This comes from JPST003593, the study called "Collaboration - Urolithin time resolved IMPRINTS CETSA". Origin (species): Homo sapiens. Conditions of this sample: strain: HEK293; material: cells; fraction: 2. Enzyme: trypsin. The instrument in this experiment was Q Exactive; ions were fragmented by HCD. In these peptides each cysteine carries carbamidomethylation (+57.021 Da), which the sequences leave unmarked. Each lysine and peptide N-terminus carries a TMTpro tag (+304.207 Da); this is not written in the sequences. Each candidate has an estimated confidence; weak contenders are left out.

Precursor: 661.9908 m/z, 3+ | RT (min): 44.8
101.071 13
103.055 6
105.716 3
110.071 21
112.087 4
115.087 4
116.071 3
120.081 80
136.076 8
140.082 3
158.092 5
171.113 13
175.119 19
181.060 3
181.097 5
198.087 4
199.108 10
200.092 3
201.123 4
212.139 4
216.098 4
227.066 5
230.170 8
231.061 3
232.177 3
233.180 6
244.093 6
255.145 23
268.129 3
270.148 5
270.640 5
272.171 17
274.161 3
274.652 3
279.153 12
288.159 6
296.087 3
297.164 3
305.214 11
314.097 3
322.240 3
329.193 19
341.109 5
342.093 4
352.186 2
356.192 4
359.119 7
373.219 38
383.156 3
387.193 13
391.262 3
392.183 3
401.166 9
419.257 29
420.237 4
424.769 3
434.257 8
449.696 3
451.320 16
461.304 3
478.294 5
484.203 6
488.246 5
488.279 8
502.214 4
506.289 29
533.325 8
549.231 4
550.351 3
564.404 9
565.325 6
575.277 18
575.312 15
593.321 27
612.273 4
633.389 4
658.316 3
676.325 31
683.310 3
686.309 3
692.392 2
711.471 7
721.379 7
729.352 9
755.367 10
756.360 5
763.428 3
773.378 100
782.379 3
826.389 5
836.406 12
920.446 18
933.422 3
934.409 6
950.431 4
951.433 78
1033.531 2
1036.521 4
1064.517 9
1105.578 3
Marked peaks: {"175.119": "y1", "272.171": "y2", "373.219": "y3", "488.246": "y4", "575.277": "y5", "676.325": "y6", "773.378": "y7", "387.193": "y7²⁺", "920.446": "y8", "1033.531": "y9", "419.257": "b1", "506.289": "b2", "593.321": "b3", "721.379": "b4", "836.406": "b5", "951.433": "b6", "1064.517": "b7", "158.092": "y1-NH3", "255.145": "y2-NH3", "356.192": "y3-NH3", "658.316": "y6-H2O", "755.367": "y7-H2O", "488.279": "b2-H2O", "575.312": "b3-H2O", "933.422": "b6-H2O", "934.409": "b6-NH3", "391.262": "a1", "478.294": "a2", "565.325": "a3", "1036.521": "a7", "171.113": "int. PT-CO", "181.097": "int. PT-H2O", "198.087": "int. SQ-H2O", "199.108": "int. PT", "216.098": "int. SQ", "231.061": "int. DD", "244.093": "int. QD", "359.119": "int. QDD", "401.166": "int. PTSD", "502.214": "int. PTSDT", "101.071": "Imm-Q", "112.087": "Imm-R-NH3", "120.081": "Imm-F", "305.214": "intact tag"}
Possible sequences:
  NSSQDDLFPTSDTPR | secure
Intensity explained: 71% | Bond coverage: 14 of 14 | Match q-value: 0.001 | Protein: RNA polymerase II-associated protein 3 (RPAP3, Q9H6T3) | Residues: 479-493 | Residues the ladder does not order: none